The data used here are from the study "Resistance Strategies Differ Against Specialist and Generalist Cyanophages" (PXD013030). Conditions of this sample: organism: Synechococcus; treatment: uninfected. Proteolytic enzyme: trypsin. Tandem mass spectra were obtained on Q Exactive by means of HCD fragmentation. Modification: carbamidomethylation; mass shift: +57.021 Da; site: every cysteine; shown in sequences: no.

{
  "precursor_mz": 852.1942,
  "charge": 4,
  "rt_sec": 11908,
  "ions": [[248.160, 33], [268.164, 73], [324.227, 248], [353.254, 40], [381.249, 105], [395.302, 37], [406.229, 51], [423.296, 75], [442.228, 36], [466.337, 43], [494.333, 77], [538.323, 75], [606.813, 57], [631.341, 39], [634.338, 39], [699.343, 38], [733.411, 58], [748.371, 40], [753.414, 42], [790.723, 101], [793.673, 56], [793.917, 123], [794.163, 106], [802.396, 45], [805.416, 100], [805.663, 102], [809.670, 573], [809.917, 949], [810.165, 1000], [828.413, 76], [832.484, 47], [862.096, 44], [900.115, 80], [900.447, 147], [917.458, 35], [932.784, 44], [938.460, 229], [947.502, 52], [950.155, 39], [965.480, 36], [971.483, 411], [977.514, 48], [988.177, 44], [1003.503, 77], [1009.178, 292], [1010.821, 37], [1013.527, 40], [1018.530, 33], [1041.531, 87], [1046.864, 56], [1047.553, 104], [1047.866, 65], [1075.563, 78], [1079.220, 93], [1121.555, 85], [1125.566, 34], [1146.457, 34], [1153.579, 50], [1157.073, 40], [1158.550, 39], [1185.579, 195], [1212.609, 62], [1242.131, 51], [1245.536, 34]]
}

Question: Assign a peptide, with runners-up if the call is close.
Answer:
  GIPLIVDNTLGACGALM(ox)RPIDHGADVVVESATK [99%]

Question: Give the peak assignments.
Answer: 248.160 (y2) | 406.229 (y4) | 634.338 (y6) | 733.411 (y7) | 832.484 (y8) | 947.502 (y9) | 1018.530 (y10) | 1075.563 (y11) | 1212.609 (y12) | 606.813 (y12++) | 977.514 (y18++) | 1041.531 (y20++) | 1121.555 (y21++) | 1157.073 (y22++) | 1185.579 (y23++) | 790.723 (y23+++) | 1242.131 (y24++) | 828.413 (y24+++) | 862.096 (y25+++) | 900.115 (y26+++) | 938.460 (y27+++) | 971.483 (y28+++) | 1009.178 (y29+++) | 1046.864 (y30+++) | 1079.220 (y31+++) | 809.670 (y31++++) | 268.164 (b3) | 381.249 (b4) | 494.333 (b5) | 1153.579 (y23-CH4SO++) | 353.254 (a4) | 466.337 (a5) | 324.227 (int(IPL)) | 423.296 (int(PLIV)) | 442.228 (int(IVDN)) | 538.323 (int(PLIVD)) | 809.917 (y31++++ isotope) | 810.165 (y31++++ 2nd isotope) | 900.447 (y26+++ isotope)